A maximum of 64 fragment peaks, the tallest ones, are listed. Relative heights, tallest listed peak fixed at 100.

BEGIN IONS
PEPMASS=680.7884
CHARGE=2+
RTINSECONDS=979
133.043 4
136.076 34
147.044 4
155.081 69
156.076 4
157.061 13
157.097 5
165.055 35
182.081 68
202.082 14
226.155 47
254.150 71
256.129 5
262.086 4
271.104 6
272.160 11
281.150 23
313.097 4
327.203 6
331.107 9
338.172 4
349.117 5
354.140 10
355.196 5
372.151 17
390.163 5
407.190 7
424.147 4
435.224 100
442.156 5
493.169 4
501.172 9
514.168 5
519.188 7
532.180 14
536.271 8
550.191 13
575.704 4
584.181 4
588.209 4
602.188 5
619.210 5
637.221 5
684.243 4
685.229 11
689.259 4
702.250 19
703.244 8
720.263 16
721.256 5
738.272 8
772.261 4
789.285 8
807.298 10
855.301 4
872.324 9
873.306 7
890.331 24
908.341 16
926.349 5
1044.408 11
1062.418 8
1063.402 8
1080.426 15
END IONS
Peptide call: [Carbamidomethyl]-GSSTC[Carbamidomethyl]STSTPGVY (likely)
Fragment ions:
133.043 immonium C(cam)
136.076 immonium Y
155.081 int. PG
157.097 int. GV
182.081 y1+
202.082 b2+
254.150 int. PGV
256.129 int. TPG
262.086 int. TC[Carbamidomethyl]
271.104 b3-H2O+
281.150 y2+
331.107 int. STC[Carbamidomethyl]-H2O
338.172 y3+
349.117 int. STC[Carbamidomethyl]
355.196 int. TPGV
372.151 b4-H2O+
390.163 b4+
435.224 y4+
532.180 b5-H2O+
536.271 y5+
550.191 b5+
619.210 b6-H2O+
637.221 b6+
720.263 b7-H2O+
738.272 b7+
807.298 b8-H2O+
908.341 b9-H2O+
926.349 b9+
1062.418 b11-H2O+
1080.426 b11+

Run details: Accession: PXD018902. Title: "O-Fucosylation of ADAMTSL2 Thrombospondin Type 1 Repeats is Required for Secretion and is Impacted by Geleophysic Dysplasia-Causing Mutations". Organism: Mus musculus. Sample conditions: strain: HEK293T (expression host); material: purified recombinant ADAMTSL2-Myc-6xHis protein. The protease used was chymotrypsin. Mass spectrometer: Q Exactive. Fragmentation method: HCD.